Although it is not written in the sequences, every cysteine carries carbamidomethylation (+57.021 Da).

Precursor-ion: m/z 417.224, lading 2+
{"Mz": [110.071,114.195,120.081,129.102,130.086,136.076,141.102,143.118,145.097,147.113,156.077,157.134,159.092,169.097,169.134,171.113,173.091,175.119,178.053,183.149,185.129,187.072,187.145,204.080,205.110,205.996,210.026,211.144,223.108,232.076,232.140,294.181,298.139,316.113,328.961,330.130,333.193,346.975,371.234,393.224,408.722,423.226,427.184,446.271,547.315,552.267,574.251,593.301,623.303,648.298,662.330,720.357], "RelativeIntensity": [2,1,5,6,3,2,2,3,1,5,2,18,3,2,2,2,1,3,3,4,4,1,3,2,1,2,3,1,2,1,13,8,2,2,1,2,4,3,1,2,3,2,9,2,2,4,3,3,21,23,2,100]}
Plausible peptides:
- LPAEEFK 99%
Intensity explained: 59% | Backbone bonds with an ion: 6 of 6 | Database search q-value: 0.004 | From protein: Bifunctional polynucleotide phosphatase/kinase (PNKP, Q96T60) | Protein's organism: Homo sapiens | Precursor neutral mass: 832.433 Da | Stretches of unproven order: none
Matched peaks:
y1	147.113
y2	294.181
y3	423.226
y4	552.267
y5	623.303
y6	720.357
b2	211.144
y1-H2O	129.102
y1-NH3	130.086
a2	183.149
int. PA-CO	141.102
int. PA	169.097
int. PAE	298.139
int. AEE	330.130
int. PAEE	427.184
int. PAEEF	574.251
imm F	120.081

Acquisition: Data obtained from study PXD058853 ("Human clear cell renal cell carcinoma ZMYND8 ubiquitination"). The sample is from Homo sapiens. The sample: strain: HEK293T; material: cell lysate immunoprecipitate; genotype: overexpression of tagged ZMYND8, ubiquitin and SPOP. The digest was prepared with trypsin. Spectrometer: LTQ Orbitrap Elite. Where isotope peaks gave a fragment's charge, it was converted to its singly charged m/z.